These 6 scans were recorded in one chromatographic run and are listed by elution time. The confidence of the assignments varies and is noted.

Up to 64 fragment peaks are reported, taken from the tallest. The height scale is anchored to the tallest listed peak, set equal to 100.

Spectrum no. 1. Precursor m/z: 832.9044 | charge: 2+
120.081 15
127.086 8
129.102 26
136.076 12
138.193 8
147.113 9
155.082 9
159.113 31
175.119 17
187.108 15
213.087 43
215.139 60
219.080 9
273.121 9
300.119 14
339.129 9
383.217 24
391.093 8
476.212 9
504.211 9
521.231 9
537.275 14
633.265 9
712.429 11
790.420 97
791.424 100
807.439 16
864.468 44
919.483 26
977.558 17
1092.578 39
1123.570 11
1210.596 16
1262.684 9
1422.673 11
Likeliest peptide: no peptide assigned

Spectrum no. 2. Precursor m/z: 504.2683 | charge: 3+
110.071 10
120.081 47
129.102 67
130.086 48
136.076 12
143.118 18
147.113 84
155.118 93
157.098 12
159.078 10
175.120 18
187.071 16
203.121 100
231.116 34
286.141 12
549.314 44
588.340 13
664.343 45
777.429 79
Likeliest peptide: none found

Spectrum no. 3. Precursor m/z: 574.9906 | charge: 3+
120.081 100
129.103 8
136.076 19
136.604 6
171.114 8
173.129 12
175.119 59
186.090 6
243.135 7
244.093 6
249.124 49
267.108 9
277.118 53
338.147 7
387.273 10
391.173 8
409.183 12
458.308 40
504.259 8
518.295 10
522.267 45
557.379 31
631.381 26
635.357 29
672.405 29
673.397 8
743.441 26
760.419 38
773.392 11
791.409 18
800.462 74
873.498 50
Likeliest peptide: no confident match
Some peaks fit a peptide that may have been co-isolated: EHAALLSSLGADVALVR (3+, m/z 574.66): y1 175.119, b2 267.108, b3 338.147, y3 387.273, b4 409.183, y4 458.308, b5 522.267, y5 557.379, y6 672.405, y7 743.441, y8 800.462

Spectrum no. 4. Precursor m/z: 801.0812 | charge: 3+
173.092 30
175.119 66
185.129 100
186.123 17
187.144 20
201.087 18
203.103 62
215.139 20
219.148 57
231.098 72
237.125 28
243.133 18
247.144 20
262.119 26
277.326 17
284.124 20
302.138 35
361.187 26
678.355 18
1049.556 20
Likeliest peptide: none found

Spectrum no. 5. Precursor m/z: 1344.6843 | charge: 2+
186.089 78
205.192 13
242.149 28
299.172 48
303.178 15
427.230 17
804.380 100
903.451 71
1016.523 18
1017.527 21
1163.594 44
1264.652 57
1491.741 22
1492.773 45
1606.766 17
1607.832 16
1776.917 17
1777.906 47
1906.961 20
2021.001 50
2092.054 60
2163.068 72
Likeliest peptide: unknown
Some peaks fit a peptide that may have been co-isolated: GQLQVAANEGLDNLTFIVNC[Carbamidomethyl]NLQR (2+, m/z 1344.18): b2 186.089, b3 299.172, y2 303.178, b4 427.230, y6 804.380, y7 903.451, y9 1163.594, y10 1264.652, y15 1776.917

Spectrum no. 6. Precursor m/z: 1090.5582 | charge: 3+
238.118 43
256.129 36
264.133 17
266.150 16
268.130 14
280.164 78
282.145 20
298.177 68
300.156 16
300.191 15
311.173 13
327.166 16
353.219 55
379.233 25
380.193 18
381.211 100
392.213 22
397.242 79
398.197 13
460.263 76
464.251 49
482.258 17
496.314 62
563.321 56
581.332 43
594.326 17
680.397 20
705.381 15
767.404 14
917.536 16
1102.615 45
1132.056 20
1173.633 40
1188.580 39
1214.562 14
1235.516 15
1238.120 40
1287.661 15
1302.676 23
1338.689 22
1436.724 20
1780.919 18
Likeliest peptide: no confident match

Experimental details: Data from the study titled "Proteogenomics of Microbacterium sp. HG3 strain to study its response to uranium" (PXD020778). Origin (species): Microbacterium sp. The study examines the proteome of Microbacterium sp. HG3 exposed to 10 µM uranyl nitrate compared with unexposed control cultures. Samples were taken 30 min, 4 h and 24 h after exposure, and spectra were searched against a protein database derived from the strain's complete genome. Recorded for this sample: strain: HG3. The protein sample was treated with trypsin for digestion. Acquisition was done on Q Exactive HF.